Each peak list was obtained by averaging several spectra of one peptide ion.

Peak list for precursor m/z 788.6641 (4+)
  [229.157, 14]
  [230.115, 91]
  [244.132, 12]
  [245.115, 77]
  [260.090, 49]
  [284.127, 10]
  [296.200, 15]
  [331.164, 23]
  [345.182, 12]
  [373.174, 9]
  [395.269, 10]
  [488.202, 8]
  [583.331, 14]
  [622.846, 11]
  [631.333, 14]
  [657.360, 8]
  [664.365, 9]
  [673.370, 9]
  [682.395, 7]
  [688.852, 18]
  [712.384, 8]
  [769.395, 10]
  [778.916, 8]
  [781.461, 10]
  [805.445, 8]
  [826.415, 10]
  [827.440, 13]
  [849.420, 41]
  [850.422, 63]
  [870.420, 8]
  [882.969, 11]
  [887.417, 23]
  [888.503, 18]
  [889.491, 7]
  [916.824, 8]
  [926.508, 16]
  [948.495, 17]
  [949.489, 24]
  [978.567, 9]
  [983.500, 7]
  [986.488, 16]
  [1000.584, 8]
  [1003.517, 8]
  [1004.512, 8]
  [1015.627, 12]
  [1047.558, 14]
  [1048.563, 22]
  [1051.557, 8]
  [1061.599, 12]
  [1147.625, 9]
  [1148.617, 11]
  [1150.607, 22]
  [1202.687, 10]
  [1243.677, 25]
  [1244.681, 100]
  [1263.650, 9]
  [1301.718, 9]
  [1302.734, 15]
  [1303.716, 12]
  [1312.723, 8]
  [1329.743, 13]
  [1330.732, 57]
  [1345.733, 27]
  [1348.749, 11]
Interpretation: SGDIDPAIIF[Deamidated]HLHDTLGM[Oxidation]SVDAINKLLTK
Confidence: 0.90
Chemical formula: C140H227N35O45S | Monoisotopic mass: 3150.6271 Da | Taxon: Escherichia coli | Stretches of unproven order: S1-D3, P6-I8, I9-F10, H11-G17, M18-V20, D21-K29
Explained peaks:
y4-NH3++: 229.16
b3: 260.09
a4: 345.18
b4: 373.17
b5: 488.20
b8: 769.40
y9: 1015.63
y19++: 1061.60
y12-H2O: 1330.73
y12: 1348.75

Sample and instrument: The sample comes from Escherichia coli. The experiment used HCD for fragmentation.